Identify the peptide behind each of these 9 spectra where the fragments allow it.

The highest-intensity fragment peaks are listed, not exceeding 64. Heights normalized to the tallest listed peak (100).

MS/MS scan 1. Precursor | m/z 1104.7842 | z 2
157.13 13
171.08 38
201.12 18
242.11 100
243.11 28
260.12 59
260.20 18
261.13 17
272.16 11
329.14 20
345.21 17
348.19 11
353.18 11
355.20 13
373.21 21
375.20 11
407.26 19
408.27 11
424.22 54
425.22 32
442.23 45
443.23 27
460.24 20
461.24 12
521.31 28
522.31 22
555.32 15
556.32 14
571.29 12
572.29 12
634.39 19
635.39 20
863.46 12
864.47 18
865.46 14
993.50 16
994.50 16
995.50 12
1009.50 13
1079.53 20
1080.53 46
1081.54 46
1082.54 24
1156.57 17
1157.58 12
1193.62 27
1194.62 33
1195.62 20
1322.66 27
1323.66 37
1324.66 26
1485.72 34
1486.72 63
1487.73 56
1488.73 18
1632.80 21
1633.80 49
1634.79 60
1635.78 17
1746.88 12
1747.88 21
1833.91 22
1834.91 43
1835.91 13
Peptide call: unidentified

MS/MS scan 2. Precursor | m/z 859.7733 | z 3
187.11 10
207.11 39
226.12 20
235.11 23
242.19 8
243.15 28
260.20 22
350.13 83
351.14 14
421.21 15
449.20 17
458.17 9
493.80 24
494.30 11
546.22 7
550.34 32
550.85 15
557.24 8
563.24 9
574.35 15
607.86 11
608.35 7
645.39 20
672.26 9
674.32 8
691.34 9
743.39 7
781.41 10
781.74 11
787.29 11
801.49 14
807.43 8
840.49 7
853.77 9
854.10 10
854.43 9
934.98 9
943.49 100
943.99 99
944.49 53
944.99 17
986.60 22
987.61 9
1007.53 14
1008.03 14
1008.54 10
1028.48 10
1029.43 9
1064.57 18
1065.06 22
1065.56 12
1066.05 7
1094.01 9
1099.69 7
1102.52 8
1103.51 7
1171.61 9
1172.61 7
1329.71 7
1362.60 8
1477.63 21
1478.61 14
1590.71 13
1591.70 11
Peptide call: unidentified

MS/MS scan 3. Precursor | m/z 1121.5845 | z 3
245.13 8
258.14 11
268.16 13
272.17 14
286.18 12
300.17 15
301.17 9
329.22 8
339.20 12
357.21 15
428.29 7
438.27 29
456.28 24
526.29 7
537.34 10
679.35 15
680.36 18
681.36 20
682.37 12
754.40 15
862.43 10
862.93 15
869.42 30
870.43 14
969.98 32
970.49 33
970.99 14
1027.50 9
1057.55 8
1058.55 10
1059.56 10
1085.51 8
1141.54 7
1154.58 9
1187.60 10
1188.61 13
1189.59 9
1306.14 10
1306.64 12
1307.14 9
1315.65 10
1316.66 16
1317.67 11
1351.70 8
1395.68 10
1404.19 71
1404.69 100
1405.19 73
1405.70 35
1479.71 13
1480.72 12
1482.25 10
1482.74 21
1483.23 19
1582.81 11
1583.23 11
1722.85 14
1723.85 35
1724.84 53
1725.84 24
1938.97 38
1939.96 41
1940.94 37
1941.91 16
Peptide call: no confident match

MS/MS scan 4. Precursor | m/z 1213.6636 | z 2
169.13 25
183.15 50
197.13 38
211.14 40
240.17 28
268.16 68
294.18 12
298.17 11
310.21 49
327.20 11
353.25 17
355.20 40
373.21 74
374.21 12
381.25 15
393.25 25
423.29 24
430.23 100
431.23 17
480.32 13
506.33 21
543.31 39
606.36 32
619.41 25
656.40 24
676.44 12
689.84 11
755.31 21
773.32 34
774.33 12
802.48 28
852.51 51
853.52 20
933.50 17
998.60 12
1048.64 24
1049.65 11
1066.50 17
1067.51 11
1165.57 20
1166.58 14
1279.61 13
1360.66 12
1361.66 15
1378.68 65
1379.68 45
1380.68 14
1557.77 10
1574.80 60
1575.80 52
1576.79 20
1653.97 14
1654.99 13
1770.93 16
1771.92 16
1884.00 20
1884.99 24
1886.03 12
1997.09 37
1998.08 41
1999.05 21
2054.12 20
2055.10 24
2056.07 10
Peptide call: not identified

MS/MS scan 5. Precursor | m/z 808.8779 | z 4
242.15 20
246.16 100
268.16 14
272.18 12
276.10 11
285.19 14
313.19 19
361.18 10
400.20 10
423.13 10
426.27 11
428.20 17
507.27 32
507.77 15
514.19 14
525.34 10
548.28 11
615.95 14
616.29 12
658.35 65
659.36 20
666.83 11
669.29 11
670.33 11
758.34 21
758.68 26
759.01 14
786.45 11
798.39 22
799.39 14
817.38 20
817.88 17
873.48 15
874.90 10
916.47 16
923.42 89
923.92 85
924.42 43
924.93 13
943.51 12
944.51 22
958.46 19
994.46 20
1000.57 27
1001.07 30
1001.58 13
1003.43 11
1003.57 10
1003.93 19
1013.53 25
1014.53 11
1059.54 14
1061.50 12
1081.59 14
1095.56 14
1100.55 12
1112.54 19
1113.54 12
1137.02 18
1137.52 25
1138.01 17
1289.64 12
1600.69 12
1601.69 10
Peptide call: unknown

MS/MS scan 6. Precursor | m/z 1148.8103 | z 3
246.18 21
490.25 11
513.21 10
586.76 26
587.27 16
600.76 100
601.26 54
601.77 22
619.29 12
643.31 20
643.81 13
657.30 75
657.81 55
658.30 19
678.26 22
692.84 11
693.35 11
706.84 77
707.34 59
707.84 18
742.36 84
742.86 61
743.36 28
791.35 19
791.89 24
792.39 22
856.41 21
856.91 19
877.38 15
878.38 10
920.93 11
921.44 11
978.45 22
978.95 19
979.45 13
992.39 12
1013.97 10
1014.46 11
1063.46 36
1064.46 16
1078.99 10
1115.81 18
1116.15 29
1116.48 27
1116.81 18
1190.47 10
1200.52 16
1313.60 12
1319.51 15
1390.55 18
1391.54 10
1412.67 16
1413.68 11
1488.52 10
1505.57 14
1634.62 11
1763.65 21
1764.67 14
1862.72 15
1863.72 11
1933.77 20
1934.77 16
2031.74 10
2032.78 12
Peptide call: no reliable match

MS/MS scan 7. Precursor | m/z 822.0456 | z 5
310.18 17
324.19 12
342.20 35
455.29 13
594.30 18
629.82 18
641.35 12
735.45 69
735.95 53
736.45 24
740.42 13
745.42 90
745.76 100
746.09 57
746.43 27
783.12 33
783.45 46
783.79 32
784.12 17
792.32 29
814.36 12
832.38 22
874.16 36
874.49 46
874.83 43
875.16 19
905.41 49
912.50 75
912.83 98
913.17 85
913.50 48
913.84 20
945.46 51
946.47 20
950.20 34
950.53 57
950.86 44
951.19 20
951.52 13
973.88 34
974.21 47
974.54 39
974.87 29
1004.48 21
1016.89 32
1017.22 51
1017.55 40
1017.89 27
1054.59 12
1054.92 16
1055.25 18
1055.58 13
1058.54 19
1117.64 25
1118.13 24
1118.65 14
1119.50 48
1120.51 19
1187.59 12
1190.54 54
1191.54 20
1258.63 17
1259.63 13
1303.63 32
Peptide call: no reliable match

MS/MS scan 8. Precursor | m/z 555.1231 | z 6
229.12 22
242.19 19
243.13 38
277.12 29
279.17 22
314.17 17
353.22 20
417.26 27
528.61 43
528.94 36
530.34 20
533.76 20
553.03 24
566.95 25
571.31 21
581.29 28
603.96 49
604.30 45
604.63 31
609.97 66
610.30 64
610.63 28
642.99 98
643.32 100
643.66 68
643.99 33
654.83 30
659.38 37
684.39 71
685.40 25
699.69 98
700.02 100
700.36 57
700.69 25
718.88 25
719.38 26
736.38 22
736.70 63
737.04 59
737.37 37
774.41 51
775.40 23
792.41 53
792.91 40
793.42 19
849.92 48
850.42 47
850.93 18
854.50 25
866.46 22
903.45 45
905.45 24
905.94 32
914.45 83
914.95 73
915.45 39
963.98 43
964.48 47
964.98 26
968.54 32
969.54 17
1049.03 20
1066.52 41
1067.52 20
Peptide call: no peptide assigned

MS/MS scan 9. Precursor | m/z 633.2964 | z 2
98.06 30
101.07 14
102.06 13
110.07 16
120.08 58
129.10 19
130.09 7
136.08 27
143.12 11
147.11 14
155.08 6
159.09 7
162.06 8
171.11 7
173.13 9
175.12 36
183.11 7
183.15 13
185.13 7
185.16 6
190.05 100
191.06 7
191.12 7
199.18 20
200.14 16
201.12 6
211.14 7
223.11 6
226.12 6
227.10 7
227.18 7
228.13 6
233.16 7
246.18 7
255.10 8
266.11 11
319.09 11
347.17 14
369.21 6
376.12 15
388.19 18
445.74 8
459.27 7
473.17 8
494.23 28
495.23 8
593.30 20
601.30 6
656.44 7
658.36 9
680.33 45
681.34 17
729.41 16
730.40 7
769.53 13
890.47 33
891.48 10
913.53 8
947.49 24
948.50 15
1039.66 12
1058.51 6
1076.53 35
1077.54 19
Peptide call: SQIS[+79.9663]PSLPGSGR
Estimated confidence: less likely, 30%
Competing matches: TGSSDTQVDEVK (less likely, 20%); S[+79.9663]QISPSLPGSGR (less likely, 10%); SQISPS[+79.9663]LPGSGR (less likely, 5%)
Labelled peaks, assuming the first:
98.06 30 ?
101.07 14 ?
102.06 13 ?
110.07 16 ?
120.08 58 ?
129.10 19 ?
130.09 7 ?
136.08 27 ?
143.12 11 ?
147.11 14 ?
155.08 6 ?
159.09 7 ?
162.06 8 ?
171.11 7 ?
173.13 9 ?
175.12 36 y(1)
183.11 7 ?
183.15 13 ?
185.13 7 ?
185.16 6 ?
190.05 100 ?
191.06 7 ?
191.12 7 ?
199.18 20 b(2)-NH3
200.14 16 ?
201.12 6 ?
211.14 7 ?
223.11 6 ?
226.12 6 ?
227.10 7 ?
227.18 7 ?
228.13 6 ?
233.16 7 ?
246.18 7 ?
255.10 8 ?
266.11 11 ?
319.09 11 y(3)
347.17 14 ?
369.21 6 ?
376.12 15 y(4)
388.19 18 ?
445.74 8 ?
459.27 7 ?
473.17 8 y(5)
494.23 28 ?
495.23 8 ?
593.30 20 b(5)
601.30 6 ?
656.44 7 y(7)-NH3
658.36 9 ?
680.33 45 b(6)
681.34 17 b(6) isotope
729.41 16 ?
730.40 7 ?
769.53 13 ?
890.47 33 b(8)
891.48 10 b(8) isotope
913.53 8 ?
947.49 24 b(9)
948.50 15 b(9) isotope
1039.66 12 ?
1058.51 6 ?
1076.53 35 ?
1077.54 19 ?

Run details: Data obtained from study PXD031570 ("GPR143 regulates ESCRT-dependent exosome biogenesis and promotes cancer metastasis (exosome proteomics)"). The sample derives from Homo sapiens. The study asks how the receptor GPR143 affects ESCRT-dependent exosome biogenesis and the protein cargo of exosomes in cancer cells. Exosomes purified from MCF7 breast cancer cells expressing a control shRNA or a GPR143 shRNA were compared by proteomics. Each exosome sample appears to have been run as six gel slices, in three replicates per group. Tandem mass spectra were obtained on Q Exactive. Low-resolution MS/MS; allow 0.5 m/z on fragment masses.